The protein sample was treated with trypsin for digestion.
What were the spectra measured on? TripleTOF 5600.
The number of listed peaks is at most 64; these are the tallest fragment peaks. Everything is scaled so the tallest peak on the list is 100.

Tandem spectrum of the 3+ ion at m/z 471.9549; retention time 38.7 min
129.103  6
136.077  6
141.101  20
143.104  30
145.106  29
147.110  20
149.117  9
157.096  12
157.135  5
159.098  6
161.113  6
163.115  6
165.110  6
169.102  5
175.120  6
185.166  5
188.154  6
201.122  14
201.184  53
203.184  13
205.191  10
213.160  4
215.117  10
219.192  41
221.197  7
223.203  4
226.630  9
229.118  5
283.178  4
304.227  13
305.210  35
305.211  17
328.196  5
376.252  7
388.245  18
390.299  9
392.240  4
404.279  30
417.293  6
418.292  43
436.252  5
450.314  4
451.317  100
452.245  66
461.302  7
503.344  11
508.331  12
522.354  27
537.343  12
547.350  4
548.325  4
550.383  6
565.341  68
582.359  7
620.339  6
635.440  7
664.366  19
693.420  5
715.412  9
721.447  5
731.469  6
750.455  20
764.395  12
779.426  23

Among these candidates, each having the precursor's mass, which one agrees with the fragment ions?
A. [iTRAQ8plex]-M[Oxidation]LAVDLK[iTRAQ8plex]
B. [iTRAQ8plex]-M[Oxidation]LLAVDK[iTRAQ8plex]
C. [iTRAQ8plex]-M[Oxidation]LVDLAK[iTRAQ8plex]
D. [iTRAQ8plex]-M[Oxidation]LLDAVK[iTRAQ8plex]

Choice C, [iTRAQ8plex]-M[Oxidation]LVDLAK[iTRAQ8plex]. Matched ions (b and y): 3 for A, 3 for B, 7 for C and 4 for D.

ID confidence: confident, 99%
Ion assignments:
  305.211 cleaved tag
  451.317 y1
  452.245 b1
  522.354 y2
  537.343 a2
  565.341 b2
  635.440 y3
  750.455 y4
  779.426 b4